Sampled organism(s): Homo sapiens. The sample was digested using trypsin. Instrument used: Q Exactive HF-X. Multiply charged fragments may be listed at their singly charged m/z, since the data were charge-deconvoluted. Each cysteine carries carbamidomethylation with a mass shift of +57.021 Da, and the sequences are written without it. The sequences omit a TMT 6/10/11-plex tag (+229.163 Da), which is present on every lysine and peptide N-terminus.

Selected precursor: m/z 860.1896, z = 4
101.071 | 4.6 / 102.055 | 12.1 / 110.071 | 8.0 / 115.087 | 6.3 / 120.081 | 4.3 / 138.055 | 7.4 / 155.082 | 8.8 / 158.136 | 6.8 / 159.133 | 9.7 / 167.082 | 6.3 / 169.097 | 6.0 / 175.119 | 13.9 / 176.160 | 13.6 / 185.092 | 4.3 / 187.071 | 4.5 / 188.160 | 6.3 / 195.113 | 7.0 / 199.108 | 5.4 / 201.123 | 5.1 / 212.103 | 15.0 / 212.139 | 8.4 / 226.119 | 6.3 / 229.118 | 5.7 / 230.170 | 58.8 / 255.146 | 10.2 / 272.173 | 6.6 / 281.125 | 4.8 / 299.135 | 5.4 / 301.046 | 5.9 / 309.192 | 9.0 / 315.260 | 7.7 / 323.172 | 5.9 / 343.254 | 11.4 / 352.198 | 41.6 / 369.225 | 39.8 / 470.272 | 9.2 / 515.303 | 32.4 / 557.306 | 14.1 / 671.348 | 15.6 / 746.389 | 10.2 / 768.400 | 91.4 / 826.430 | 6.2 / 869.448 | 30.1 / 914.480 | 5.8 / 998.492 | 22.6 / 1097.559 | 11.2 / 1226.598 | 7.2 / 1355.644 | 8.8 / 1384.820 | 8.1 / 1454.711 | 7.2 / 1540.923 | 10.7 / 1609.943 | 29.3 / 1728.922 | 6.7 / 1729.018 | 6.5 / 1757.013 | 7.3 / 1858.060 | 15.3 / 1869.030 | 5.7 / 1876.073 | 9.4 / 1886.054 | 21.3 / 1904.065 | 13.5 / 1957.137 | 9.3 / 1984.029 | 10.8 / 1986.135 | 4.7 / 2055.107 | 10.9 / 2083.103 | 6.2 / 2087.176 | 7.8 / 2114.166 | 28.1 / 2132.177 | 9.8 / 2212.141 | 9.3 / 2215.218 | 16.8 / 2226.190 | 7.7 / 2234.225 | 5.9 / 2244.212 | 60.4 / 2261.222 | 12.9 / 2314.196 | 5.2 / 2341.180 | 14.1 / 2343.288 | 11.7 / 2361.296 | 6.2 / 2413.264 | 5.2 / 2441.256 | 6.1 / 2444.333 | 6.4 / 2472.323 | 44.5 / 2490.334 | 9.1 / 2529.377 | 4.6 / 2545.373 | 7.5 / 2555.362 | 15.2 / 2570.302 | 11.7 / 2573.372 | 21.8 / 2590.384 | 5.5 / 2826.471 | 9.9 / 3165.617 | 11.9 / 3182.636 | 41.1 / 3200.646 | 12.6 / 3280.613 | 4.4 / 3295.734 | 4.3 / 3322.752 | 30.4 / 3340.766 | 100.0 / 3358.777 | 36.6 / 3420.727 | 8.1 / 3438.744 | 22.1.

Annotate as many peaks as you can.
175.12 is y(1) +R, 272.17 is y(2) +P, 369.23 is y(3) +P, 470.27 is y(4) +T, 557.31 is y(5) +S, 671.35 is y(6) +N, 768.40 is y(7) +P, 869.45 is y(8) +T, 998.49 is y(9) +E, 1097.56 is y(10) +V, 1226.60 is y(11) +E, 1355.64 is y(12) +E, 1454.71 is y(13) +V, 343.25 is b(1) +L, 515.30 is b(3) +GD, 746.39 is b(6) +SSG, 914.48 is b(8) +PA, 1384.82 is b(10) +LK, 1540.92 is b(11) +R, 1984.03 is b(14) +S[+79.9663]FE, 2083.10 is b(15) +V, 2212.14 is b(16) +E, 2341.18 is b(17) +E, 255.15 is y(2)-NH3, 352.20 is y(3)-NH3, 1609.94 is b(12)-H3PO4, 1757.01 is b(13)-H3PO4, 1886.05 is b(14)-H3PO4, 2114.17 is b(16)-H3PO4, 315.26 is a(1), 2055.11 is a(15), 226.12 is int GPA, 281.13 is int PNS-H2O, 299.14 is int PNS, 102.06 is Imm-E, 120.08 is Imm-F, 230.17 is tag ion

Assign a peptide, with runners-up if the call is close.
1) LGDSSGPALKRS[+79.9663]FEVEEVETPNSTPPR: 99%

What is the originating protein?
Septin-9 (SEPTIN9, Q9UHD8), residues 19 to 45.